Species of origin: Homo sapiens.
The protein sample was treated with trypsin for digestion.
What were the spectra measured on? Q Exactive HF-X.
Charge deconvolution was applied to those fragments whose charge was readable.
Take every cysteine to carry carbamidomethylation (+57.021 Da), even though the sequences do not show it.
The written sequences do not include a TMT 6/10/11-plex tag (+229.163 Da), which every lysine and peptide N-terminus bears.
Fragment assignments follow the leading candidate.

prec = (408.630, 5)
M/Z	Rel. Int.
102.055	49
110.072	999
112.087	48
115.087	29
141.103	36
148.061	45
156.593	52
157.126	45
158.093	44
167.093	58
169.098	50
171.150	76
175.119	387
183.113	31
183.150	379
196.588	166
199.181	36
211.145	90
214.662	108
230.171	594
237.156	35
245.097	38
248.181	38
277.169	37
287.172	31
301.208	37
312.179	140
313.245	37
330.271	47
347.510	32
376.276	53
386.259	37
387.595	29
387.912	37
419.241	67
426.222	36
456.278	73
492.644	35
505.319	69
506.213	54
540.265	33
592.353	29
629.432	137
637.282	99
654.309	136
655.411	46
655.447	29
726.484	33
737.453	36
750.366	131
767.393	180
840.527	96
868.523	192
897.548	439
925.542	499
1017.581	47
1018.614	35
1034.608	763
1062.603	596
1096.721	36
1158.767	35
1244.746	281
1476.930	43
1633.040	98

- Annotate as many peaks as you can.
  - 175.119: y1
- 312.179: y2
- 156.593: y2 2+
- 426.222: y3
- 540.265: y4
- 654.309: y5
- 767.393: y6
- 237.156: b2 2+
- 868.523: b6
- 925.542: b7
- 1062.603: b8
- 158.093: y1-NH3
- 637.282: y5-NH3
- 750.366: y6-NH3
- 456.278: b2-NH3
- 277.169: b3-NH3 2+
- 737.453: b5-NH3
- 840.527: a6
- 897.548: a7
- 1034.608: a8
- 183.150: internal-PL-CO
- 211.145: internal-PL
- 110.072: imm. H
- 112.087: imm. R-NH3
- 230.171: whole tag

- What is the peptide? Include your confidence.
  SRPLANGHPILNNNHR - very strong, 99%

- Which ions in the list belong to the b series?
  b2, b6, b7 and b8.